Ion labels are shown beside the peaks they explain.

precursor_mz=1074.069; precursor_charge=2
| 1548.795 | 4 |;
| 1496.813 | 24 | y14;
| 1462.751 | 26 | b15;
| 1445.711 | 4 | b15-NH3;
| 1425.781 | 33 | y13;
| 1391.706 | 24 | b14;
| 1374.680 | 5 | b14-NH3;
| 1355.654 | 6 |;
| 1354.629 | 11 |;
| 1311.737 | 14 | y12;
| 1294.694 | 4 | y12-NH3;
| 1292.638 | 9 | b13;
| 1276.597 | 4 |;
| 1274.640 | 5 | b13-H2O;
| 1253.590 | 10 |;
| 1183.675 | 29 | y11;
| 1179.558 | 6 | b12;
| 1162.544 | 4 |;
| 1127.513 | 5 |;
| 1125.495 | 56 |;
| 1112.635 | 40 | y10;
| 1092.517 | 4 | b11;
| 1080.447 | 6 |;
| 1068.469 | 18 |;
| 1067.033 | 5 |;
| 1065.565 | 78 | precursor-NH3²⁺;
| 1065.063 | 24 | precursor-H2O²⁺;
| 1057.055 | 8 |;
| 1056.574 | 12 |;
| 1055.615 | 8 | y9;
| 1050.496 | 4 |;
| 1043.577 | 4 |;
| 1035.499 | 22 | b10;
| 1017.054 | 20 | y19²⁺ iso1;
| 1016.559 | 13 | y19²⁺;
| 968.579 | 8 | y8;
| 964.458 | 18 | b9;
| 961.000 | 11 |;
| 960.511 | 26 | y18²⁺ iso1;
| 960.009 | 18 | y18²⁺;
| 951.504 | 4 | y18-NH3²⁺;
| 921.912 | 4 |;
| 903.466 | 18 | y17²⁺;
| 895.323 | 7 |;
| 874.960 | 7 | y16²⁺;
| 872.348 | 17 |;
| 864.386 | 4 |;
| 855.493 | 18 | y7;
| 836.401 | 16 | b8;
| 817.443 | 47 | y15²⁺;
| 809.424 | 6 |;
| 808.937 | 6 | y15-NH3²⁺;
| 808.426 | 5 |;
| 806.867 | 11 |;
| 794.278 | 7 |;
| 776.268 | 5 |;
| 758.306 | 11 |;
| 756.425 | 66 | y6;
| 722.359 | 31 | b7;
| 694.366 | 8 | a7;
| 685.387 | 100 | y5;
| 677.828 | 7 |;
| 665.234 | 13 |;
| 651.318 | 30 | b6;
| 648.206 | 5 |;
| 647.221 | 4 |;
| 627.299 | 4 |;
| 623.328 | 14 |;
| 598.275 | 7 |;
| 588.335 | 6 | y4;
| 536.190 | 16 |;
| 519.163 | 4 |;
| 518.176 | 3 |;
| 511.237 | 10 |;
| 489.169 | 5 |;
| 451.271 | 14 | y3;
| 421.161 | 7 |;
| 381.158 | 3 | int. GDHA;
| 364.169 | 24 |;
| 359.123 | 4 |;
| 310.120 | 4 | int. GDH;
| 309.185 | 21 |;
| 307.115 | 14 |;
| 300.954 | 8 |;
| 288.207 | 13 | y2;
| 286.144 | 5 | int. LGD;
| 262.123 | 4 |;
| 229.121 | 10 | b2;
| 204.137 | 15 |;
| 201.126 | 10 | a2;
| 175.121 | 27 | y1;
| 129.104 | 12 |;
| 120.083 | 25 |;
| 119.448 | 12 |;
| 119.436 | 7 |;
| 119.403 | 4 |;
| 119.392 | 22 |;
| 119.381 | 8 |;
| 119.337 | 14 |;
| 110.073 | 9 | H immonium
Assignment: DILGDHANQAGSLVAPHYLR - 99%
Theoretical neutral mass: 2146.0919 Da
Matched intensity: 63%
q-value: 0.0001
Protein: Alanine--tRNA ligase (alaS, A0AAW9K365)
Precursor neutral mass: 2146.123 Da

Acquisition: Recorded for this sample: material: bacterial cells; medium: meat simulation medium; time: exponential growth phase. Protease for the digest: trypsin. These are HCD spectra acquired on Q Exactive HF-X.